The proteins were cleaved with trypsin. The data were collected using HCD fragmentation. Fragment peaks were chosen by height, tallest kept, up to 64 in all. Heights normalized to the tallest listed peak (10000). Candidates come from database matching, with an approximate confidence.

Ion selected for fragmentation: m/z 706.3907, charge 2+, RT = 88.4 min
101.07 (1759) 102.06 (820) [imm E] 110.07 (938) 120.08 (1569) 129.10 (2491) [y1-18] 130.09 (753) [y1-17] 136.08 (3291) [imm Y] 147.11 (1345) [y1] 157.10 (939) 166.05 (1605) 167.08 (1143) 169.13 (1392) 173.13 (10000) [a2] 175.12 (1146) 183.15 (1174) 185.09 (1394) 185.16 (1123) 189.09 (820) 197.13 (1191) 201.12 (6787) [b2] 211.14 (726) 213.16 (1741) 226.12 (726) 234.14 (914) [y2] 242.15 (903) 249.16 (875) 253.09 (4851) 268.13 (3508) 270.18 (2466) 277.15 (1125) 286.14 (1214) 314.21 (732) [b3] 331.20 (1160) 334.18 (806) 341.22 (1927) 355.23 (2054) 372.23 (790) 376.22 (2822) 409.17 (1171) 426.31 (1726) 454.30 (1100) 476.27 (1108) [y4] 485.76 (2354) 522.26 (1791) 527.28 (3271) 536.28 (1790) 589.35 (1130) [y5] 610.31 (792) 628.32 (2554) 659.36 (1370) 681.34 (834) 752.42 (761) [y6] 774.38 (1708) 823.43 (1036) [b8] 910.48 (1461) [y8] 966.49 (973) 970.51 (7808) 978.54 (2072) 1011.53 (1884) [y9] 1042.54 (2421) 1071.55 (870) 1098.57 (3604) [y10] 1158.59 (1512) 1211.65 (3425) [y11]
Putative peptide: TVLSTSAYLIESK
Assignment confidence: 0.99
Calculated mass: 1410.7606 Da
Precursor error: +4.4 ppm
Intensity explained: 34%
Stretches of unproven order: T1-V2, S6-A7, I10-E11